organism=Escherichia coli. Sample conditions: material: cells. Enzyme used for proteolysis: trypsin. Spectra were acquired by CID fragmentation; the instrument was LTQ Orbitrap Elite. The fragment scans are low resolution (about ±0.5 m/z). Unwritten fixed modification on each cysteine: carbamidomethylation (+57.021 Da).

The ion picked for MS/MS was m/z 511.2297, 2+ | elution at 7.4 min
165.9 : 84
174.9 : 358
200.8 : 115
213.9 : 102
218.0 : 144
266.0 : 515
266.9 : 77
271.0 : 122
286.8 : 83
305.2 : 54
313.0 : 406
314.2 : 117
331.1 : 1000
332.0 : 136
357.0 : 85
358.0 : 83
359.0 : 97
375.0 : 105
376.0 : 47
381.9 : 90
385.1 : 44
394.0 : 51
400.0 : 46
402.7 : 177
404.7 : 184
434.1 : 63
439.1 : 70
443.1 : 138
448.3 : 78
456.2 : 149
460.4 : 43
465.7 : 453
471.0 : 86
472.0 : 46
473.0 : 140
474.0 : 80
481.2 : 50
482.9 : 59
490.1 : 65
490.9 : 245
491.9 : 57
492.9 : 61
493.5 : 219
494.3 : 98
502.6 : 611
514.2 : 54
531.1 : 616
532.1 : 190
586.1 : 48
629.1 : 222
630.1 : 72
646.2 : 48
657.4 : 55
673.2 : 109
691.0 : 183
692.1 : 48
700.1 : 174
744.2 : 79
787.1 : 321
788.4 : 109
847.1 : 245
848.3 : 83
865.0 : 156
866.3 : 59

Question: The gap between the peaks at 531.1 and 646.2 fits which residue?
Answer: For a gap of 115.1, the match is aspartate (D), with residue mass 115.0.

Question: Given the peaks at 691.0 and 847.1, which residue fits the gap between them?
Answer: The two peaks differ by 156.1; this matches arginine (R), residue mass 156.1.

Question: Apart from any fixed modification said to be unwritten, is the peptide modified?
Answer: Modifications to report: none.

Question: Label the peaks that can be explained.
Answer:
174.9 y1 +R
331.1 y2 +R
531.1 y4 +AE
266.0 y4^2+
646.2 y5 +D
359.0 y6^2+ +A
402.7 y7^2+ +S
218.0 b2 +GC
490.9 b5 +SAD
691.0 b7 +AE
847.1 b8 +R
313.0 y2-H2O
443.1 y3-NH3
629.1 y5-NH3
700.1 y6-NH3
473.0 b5-H2O
491.9 b5 isotope
532.1 y4 isotope
630.1 y5-NH3 isotope
692.1 b7 isotope
848.3 b8 isotope

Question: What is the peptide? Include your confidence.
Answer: GCSADAERR (99%)

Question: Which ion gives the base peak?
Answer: The signal at m/z 331.1 is annotated y2: the last 2 residues (RR), charge 1+.

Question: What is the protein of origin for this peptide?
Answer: Valine--tRNA ligase (valS, Q8XCB3), residues 828 to 836.

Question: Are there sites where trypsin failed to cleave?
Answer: Uncut after R8; total 1.

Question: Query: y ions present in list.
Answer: y1, y2, y4, y5, y6 and y7.